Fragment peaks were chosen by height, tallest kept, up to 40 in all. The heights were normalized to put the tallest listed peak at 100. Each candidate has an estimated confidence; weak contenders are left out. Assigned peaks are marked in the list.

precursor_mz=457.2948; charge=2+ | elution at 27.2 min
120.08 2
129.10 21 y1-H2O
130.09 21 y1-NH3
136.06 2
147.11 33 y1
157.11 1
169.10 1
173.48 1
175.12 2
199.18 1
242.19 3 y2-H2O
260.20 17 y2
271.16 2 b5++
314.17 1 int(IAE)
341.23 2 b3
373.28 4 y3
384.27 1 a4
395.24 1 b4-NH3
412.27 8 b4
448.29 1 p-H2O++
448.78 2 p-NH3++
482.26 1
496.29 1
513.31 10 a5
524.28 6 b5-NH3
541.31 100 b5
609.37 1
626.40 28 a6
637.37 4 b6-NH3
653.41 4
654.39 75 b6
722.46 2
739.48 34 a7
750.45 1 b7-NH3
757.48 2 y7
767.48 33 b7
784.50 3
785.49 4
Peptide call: RAIAEILK
How sure: 0.99
Mods: none; Formula: C41H76N12O11; Matched intensity: 94%; Protein match: Small ribosomal subunit protein uS8 (rpsH, T0BPB2); Residues: 34-41; Observed mass: 912.575 Da; Residues whose order the peaks leave open: A2-I3

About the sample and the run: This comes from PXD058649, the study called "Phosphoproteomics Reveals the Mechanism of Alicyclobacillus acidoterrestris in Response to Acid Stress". Sample species: Alicyclobacillus acidoterrestris. Recorded for this sample: material: cells; medium: AAM medium. Digestion enzyme: trypsin. Measured on Q Exactive HF (HCD).